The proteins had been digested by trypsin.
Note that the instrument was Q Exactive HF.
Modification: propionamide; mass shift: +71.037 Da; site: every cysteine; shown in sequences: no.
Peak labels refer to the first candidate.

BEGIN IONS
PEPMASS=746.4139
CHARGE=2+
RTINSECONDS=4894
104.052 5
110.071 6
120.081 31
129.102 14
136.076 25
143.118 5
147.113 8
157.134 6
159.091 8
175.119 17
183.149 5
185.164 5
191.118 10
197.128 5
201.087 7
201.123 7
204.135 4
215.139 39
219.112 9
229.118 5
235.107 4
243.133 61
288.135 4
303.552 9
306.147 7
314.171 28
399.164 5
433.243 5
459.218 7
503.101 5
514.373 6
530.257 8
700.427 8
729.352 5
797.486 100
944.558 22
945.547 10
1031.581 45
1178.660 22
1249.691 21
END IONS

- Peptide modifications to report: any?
  The answer is no.

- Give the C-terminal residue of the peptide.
  R, arginine.

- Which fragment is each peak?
  175.119,y(1) +R
514.373,y(4) +LLL
700.427,y(6) +GE
797.486,y(7) +P
944.558,y(8) +F
1031.581,y(9) +S
1178.660,y(10) +F
1249.691,y(11) +A
243.133,b(2) +LE
314.171,b(3) +A
530.257,b(5)-H2O
215.139,a(2)
191.118,internal AF-CO
201.087,internal EA
219.112,internal AF
235.107,internal FS
288.135,internal AFS-H2O
306.147,internal AFS
120.081,F immonium

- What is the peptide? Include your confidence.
  LEAFSFPGELLLR
P(correct): 99%

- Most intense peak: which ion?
  The peak at m/z 797.486 is assigned to y(7), which represents the last 7 residues (PGELLLR), charge 1+.